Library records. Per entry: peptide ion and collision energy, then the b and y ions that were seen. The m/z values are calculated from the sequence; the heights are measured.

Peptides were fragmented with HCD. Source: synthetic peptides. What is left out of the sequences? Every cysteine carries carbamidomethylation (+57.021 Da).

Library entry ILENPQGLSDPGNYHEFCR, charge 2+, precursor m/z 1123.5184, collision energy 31
175.119 3 y1
227.175 11 b2
335.150 4 y2
356.218 4 b3
470.261 6 b4
482.218 9 y3
567.314 2 b5
590.254 8 y9++
611.261 6 y4
647.767 1 y10++
691.283 1 y11++
695.372 2 b6
748.320 9 y5
752.394 2 b7
776.336 2 y13++
840.365 1 y14++
865.478 4 b8
888.892 23 y15++
911.383 5 y6
945.913 3 y16++
952.510 1 b9
1010.434 2 y17++
1025.426 2 y7
1066.976 2 y18++
1067.537 4 b10
1082.447 2 y8
1179.500 100 y9
1294.527 6 y10
1381.559 14 y11
1494.643 4 y12
1551.665 11 y13
1679.723 2 y14
1764.819 1 b16
1776.776 8 y15

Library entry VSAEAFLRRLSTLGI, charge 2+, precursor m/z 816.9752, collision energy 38
132.102 12 y1
187.108 43 b2
189.123 42 y2
258.145 18 b3
302.207 10 y3
387.187 22 b4
458.225 15 b5
514.832 6 y9++
515.793 29 b9++
572.335 9 b10++
588.367 10 y10++
605.293 8 b6
615.851 7 b11++
623.885 100 y11++
666.375 13 b12++
688.406 6 y12++
722.917 13 b13++
723.925 12 y13++
751.428 63 b14++
759.472 28 y7
767.441 22 y14++
874.478 12 b8

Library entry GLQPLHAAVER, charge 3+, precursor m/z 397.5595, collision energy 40
171.113 23 b2
175.119 59 y1
304.162 12 y2
341.685 52 y6++
398.227 7 y7++
403.230 15 y3
446.754 2 y8++
474.267 52 y4
545.304 100 y5
682.363 40 y6
795.447 20 y7
892.500 2 y8

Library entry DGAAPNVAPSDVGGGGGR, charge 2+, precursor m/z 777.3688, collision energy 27
173.056 3 b2
244.093 36 b3
315.130 14 b4
412.183 3 b5
460.226 5 y6
559.295 6 y7
620.307 100 y14++
625.294 16 b7
655.826 13 y15++
674.322 1 y8
696.331 13 b8
761.354 2 y9
858.406 89 y10
929.444 58 y11
1028.512 9 y12
1142.555 4 y13
1239.608 31 y14

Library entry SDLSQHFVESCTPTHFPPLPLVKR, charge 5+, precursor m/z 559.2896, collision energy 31
175.119 10 y1
203.066 27 b2
303.214 3 y2
306.713 67 y5++
316.150 3 b3
402.282 18 y3
403.182 2 b4
460.308 14 y8++
467.950 3 y12+++
515.366 16 y4
612.419 100 y5
625.277 2 b16+++
701.422 11 y12++
725.503 2 y6
751.946 5 y13++
815.368 3 b7
822.556 5 y7
831.961 4 y14++
875.477 7 y15++
919.609 12 y8
937.412 6 b16++
939.998 4 y16++

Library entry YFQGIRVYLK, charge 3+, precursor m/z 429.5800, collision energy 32
147.113 100 y1
260.197 35 y2
311.139 10 b2
423.260 9 y3
424.771 13 y7++
488.801 18 y8++
562.335 15 y9++
678.430 9 y5
848.535 38 y7
864.473 15 b7
976.594 6 y8

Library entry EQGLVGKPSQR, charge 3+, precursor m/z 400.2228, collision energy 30
175.119 10 y1
244.135 13 y4++
258.108 3 b2
308.182 7 y5++
336.693 18 y6++
386.227 31 y7++
390.210 8 y3
442.769 4 y8++
471.280 22 y9++
487.262 100 y4
615.357 5 y5
672.379 27 y6
771.447 8 y7

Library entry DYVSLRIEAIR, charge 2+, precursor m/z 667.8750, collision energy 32
175.119 33 y1
279.098 22 b2
288.203 2 y2
359.240 12 y3
378.166 5 b3
379.238 1 y6++
435.780 2 y7++
465.198 3 b4
479.296 3 y8++
488.283 3 y4
524.277 1 b9++
528.830 3 y9++
601.367 10 y5
610.362 100 y10++
734.383 3 b6
757.468 1 y6
847.467 1 b7
957.584 1 y8
976.510 8 b8
1047.547 8 b9
1056.652 1 y9
1160.631 10 b10

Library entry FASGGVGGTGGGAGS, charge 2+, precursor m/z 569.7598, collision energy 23
106.050 37 y1
163.071 100 y2
219.113 40 b2
234.108 12 y3
291.130 12 y4
306.145 18 b3
348.151 14 y5
363.166 4 b4
405.173 33 y6
420.188 12 b5
506.221 21 y7
519.256 60 b6
563.242 21 y8
576.278 17 b7
620.263 78 y9
633.299 8 b8
719.332 9 y10
734.347 13 b9
776.353 4 y11
791.368 4 b10
833.375 10 y12
848.390 7 b11
905.411 40 b12
920.407 11 y13
976.448 48 b13
1033.470 18 b14